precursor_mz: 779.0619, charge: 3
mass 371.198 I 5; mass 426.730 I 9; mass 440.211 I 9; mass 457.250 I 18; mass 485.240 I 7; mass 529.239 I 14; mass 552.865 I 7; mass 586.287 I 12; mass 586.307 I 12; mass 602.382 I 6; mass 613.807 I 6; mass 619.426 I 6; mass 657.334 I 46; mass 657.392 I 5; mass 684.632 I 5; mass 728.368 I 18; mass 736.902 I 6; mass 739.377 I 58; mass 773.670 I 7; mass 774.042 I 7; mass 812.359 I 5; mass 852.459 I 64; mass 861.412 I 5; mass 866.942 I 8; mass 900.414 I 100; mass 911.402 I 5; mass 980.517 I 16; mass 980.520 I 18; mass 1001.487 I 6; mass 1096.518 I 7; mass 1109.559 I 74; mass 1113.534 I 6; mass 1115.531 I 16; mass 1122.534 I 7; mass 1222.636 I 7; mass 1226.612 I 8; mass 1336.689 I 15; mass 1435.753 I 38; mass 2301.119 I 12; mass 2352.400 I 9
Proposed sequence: RADADPLIQELNVGDAAEPQGR
Confidence: 99%
Could also be: none found
PTMs: none
Mass error: +3.2 ppm
Intensity explained: 76%
Bonds covered: 12 of 21
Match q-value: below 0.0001
Neutral mass: 2334.164 Da
Peak assignments: 900.414 is y9, 1109.559 is b10, 852.459 is b8, 739.377 is b7, 657.334 is y6, 1435.753 is b13, 457.250 is y4, 728.368 is y7, 980.517 is b9, 1336.689 is b12, 529.239 is b5, 586.287 is y5, 426.730 is b8++, 1226.612 is y12, 866.942 is b17-NH3++, 1222.636 is b11, 1096.518 is y11-NH3, 1113.534 is y11, 613.807 is y12++

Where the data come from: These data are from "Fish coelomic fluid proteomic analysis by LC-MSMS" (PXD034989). For digestion, trypsin was used. The instrument in this experiment was timsTOF Pro.